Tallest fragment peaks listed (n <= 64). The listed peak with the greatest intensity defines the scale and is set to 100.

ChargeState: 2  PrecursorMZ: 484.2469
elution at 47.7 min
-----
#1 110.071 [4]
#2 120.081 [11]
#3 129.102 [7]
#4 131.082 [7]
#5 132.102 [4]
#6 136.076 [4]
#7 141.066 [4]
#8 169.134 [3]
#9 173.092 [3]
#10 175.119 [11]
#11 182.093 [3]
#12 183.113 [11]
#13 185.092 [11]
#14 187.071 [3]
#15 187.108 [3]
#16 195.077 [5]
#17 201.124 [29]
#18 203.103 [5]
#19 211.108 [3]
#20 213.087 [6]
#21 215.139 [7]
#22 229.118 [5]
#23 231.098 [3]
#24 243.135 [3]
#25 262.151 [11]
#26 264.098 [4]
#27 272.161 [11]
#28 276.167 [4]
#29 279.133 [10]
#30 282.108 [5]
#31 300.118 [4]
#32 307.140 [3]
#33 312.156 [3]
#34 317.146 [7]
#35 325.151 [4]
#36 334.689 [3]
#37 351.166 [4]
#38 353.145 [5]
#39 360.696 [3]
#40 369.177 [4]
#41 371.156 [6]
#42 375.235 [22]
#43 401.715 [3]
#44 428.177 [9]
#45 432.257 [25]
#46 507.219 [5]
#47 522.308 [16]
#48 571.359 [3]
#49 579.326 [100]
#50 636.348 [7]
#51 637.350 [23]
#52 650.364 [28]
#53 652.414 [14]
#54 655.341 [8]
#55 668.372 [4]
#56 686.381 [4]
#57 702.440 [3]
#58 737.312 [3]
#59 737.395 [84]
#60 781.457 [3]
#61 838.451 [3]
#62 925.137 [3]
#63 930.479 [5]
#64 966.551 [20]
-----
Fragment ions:
  579.33 y5
  737.40 y7
  201.12 int LS
  650.36 y6
  375.24 y3
  522.31 y4
  262.15 y2
  120.08 immonium F
  175.12 y1
  183.11 int LS-H2O
  428.18 b5-H2O
  317.15 int TSAG
  371.16 b4-H2O
  213.09 b2-H2O
  203.10 a2
  300.12 b3-H2O
  231.10 b2
  838.45 y8
Peptide matches:
1. ETSAGFLSR (prob. 99%)
Mods: none | Formula: C41H66N12O15 | Monoisotopic mass: 966.4771 Da | From protein: ATP-binding cassette sub-family C member 3 (ABCC3, O15438) | Protein positions: 209-217 | Measured neutral mass: 966.479 Da

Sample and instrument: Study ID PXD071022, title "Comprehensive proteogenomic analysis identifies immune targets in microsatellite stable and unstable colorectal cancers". Taxonomy: Homo sapiens. The samples were not digested with a protease. Instrument | Orbitrap Ascend.